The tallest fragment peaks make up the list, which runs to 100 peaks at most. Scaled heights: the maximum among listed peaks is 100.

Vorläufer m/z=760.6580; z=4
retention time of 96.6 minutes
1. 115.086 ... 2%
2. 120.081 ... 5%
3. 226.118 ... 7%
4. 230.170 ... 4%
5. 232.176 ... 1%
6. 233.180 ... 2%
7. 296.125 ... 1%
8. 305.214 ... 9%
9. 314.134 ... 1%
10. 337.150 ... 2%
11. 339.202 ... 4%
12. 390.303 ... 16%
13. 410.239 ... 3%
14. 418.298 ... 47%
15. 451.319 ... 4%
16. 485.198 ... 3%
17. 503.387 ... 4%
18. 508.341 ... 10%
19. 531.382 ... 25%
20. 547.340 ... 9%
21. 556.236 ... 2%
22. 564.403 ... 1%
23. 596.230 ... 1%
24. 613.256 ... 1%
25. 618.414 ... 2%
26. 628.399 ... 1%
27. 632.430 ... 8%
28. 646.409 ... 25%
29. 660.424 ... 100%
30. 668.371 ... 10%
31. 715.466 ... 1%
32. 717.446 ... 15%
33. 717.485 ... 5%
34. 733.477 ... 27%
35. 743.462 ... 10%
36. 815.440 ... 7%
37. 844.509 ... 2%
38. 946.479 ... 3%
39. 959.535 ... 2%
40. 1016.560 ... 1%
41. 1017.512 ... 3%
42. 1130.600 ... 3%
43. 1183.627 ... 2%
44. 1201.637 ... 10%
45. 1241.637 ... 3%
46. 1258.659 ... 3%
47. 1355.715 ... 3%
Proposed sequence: [TMTpro]-LEVPTDGNAGLLAEPQIAMFC[Carbamidomethyl]GK[TMTpro]
Assignment confidence: very strong, 99%
Could also be: -
Mods: a TMTpro tag on the N-terminus, carbamidomethylation on C21 and a TMTpro tag on K23
Matched intensity: 52%
Backbone bonds with an ion: 17 of 22
Protein match: Amyloid-beta precursor protein (App, P08592)
Residues: 18-40
Peptide ends: one end was not made by the enzyme
Peaks accounted for: [(120.081, "immonium F"), (226.118, "internal PQ"), (296.125, "internal PTD-H2O"), (305.214, "whole tag"), (314.134, "internal PTD"), (339.202, "internal PQI"), (390.303, "a1"), (410.239, "internal PQIA"), (418.298, "b1"), (451.319, "y1"), (485.198, "internal PTDGN"), (508.341, "y2"), (547.340, "b2"), (556.236, "internal PTDGNA"), (618.414, "a3"), (628.399, "b3-H2O"), (646.409, "b3"), (668.371, "y3"), (715.466, "a4"), (743.462, "b4"), (815.440, "y4"), (844.509, "b5"), (946.479, "y5"), (959.535, "b6"), (1016.560, "b7"), (1017.512, "y6"), (1130.600, "b8"), (1183.627, "b9-H2O"), (1201.637, "b9"), (1241.637, "b10-NH3"), (1258.659, "b10"), (1355.715, "y9")]

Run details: Source organism: Rattus norvegicus. The peptides come from proteins digested with trypsin. Which instrument? Q Exactive HF.